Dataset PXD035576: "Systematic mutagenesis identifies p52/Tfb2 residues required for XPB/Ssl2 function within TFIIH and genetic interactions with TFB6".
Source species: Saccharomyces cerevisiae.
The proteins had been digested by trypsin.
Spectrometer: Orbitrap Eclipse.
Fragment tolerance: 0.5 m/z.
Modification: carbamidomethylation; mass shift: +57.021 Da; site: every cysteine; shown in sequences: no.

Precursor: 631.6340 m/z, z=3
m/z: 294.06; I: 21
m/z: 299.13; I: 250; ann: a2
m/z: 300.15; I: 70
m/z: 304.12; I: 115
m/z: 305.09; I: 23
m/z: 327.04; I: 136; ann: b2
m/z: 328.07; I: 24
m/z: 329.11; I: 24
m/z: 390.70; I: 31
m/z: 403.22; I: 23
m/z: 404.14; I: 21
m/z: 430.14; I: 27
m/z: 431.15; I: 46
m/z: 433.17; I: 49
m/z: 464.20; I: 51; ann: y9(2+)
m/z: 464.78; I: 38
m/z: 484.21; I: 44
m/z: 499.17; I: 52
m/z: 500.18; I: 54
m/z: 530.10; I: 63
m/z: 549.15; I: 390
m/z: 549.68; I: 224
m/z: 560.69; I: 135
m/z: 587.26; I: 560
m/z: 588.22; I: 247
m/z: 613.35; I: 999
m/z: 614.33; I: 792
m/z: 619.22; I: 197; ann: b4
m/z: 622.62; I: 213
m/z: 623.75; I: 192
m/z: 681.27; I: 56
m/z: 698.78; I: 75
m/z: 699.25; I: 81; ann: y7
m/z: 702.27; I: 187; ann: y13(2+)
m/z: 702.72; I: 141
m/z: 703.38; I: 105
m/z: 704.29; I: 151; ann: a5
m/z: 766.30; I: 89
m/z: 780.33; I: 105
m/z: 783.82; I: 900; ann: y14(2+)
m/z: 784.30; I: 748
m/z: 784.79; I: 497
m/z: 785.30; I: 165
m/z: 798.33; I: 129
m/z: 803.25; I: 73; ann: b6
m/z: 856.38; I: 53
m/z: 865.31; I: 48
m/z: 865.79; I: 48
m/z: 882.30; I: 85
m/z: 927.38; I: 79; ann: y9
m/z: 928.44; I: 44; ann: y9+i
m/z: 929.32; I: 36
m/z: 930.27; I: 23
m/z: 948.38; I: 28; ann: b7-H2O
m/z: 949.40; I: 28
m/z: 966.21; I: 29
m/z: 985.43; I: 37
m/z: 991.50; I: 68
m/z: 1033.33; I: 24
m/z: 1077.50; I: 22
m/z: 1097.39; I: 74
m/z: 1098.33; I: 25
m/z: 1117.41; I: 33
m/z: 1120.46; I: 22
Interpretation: YYYELAYPMGISASHK
Chance of being right: 90%
Modified residues: none
Calculated mass: 1891.8815 Da
Precursor mass error: -0.7 ppm
Explained intensity: 23%
Backbone bonds with an ion: 6 of 15
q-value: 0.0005
From protein: RNA-binding protein PIN4 (PIN4, P34217)
Location: 321-336
Species: Saccharomyces cerevisiae
Neutral mass: 1891.880 Da